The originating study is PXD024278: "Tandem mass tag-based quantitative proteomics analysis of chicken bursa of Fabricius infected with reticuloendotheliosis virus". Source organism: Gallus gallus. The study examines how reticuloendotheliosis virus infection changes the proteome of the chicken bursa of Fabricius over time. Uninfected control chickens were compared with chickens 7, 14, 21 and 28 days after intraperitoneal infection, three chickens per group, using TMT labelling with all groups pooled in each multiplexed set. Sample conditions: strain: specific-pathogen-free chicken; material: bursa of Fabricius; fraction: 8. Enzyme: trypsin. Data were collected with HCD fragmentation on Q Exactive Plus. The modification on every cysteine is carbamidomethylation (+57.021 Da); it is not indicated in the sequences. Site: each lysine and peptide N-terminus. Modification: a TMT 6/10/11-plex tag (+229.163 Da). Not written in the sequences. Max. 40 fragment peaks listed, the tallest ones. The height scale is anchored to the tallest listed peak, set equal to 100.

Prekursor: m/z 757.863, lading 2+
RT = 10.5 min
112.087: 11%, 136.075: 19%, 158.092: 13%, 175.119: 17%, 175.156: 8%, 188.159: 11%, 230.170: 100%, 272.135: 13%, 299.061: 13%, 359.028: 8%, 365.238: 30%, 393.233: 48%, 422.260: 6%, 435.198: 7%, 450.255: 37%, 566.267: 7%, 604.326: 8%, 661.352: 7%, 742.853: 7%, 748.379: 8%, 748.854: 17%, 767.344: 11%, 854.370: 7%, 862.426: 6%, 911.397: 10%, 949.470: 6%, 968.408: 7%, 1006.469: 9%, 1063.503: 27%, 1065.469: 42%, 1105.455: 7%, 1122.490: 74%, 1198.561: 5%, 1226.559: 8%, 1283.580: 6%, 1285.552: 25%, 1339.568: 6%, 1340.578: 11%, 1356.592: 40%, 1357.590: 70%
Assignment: YGPGGSGGSGGYGGR (prob. 99%)
Modifications: only the fixed ones | Intensity explained: 74% | Bonds covered: 13 of 14 | Protein match: Heteroous nuclear ribonucleoprotein A2/B1 (HNRNPA2B1, Q5ZME1) | Protein positions: 332-346 | Taxon: Gallus gallus | Precursor neutral mass: 1513.711 Da | Residues the ladder does not order: none
Marked peaks: 112.087 -> immonium R-NH3, 136.075 -> immonium Y, 158.092 -> y1-NH3, 175.119 -> y1, 230.170 -> whole tag, 272.135 -> y3-NH3, 365.238 -> a1, 393.233 -> b1, 422.260 -> a2, 435.198 -> y4-NH3, 450.255 -> b2, 566.267 -> y6, 604.326 -> b4, 661.352 -> b5, 748.379 -> b6, 748.854 -> prec-H2O^2, 767.344 -> y9, 854.370 -> y10, 862.426 -> b8, 911.397 -> y11, 949.470 -> b9, 968.408 -> y12, 1006.469 -> b10, 1063.503 -> b11, 1065.469 -> y13, 1105.455 -> y14-NH3, 1122.490 -> y14, 1198.561 -> a12, 1226.559 -> b12, 1283.580 -> b13